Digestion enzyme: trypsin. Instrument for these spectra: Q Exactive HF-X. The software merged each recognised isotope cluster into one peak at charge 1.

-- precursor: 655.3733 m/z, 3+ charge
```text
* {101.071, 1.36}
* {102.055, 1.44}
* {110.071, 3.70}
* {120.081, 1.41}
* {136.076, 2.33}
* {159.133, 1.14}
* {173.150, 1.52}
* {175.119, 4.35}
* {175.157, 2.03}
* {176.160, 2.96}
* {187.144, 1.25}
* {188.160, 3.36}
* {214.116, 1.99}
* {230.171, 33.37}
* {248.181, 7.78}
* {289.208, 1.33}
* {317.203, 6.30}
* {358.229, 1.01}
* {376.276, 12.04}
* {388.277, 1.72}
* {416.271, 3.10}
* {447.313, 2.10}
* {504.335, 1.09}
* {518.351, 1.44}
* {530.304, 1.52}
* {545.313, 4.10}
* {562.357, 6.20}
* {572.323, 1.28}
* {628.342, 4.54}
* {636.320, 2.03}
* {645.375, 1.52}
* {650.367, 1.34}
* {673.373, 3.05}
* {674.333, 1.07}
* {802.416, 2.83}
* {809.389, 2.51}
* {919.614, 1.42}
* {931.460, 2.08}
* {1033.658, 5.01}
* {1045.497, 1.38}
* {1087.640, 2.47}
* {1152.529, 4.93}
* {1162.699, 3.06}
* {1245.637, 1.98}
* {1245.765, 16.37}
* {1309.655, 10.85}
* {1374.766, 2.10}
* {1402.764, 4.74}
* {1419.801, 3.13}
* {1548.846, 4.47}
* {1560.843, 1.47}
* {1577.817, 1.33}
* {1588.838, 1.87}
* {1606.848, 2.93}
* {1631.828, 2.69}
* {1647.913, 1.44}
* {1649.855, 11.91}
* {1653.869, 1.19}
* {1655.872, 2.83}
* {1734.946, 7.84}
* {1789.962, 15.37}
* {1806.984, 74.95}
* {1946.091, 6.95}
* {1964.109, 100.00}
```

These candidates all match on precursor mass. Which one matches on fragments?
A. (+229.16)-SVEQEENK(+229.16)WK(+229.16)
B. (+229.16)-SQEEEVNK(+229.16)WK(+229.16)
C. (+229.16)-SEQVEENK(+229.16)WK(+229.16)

Candidate A, (+229.16)-SVEQEENK(+229.16)WK(+229.16). Match counts for b and y ions: 17 for A, 10 for B and 13 for C.

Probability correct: 99%
Ions assigned: 1964.11 -> precursor | 230.17 -> whole tag | 376.28 -> y1 | 317.20 -> b1 | 562.36 -> y2 | 1033.66 -> y4 | 1402.76 -> b8 | 1548.85 -> y8 | 545.31 -> b3 | 1419.80 -> y7 | 416.27 -> b2 | 1162.70 -> y5 | 673.37 -> b4 | 802.42 -> b5 | 1374.77 -> a8 | 931.46 -> b6 | 1588.84 -> b9 | 388.28 -> a2 | 645.38 -> a4 | 1560.84 -> a9 | 102.06 -> immonium E | 1647.91 -> y9 | 919.61 -> y3 | 1045.50 -> b7 | 101.07 -> immonium Q | 289.21 -> a1